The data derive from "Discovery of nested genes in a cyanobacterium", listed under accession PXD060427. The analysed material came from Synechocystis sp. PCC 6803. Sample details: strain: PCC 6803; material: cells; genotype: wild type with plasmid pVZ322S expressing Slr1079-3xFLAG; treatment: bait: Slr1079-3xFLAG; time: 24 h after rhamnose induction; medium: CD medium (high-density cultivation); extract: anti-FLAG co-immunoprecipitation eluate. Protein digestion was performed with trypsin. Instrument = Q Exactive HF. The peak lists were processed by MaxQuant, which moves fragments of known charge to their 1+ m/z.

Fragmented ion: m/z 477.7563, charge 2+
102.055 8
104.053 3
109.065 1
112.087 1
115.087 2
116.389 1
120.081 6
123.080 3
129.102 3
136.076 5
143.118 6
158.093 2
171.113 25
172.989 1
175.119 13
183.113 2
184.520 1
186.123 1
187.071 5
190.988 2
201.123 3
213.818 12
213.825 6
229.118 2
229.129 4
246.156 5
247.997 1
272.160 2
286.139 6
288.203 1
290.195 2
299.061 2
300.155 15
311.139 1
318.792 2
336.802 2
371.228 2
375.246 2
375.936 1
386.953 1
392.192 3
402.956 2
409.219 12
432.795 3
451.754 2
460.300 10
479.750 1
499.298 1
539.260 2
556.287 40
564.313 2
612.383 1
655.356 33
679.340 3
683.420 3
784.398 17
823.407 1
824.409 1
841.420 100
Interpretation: IGEVFYAR (confidence 99%)
Modifications: none
Formula: C45H67N11O12
Theoretical neutral mass: 953.4971 Da
Intensity explained: 79%
Bonds covered: 7 of 7
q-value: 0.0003
From protein: Biliverdin reductase (bvdR, P72782)
Location: 147-154
Species: Synechocystis sp.
Measured neutral mass: 953.498 Da
Assignments: 175.12 -> y1; 246.16 -> y2; 409.22 -> y3; 556.29 -> y4; 655.36 -> y5; 784.40 -> y6; 841.42 -> y7; 171.11 -> b2; 300.16 -> b3; 158.09 -> y1-NH3; 229.13 -> y2-NH3; 392.19 -> y3-NH3; 539.26 -> y4-NH3; 823.41 -> y7-H2O; 143.12 -> a2; 272.16 -> a3; 187.07 -> internal GE; 201.12 -> internal EV-CO; 229.12 -> internal EV; 286.14 -> internal GEV; 311.14 -> internal FY; 102.06 -> Imm-E; 112.09 -> Imm-R-NH3; 120.08 -> Imm-F; 136.08 -> Imm-Y; 824.41 -> y7-H2O 13C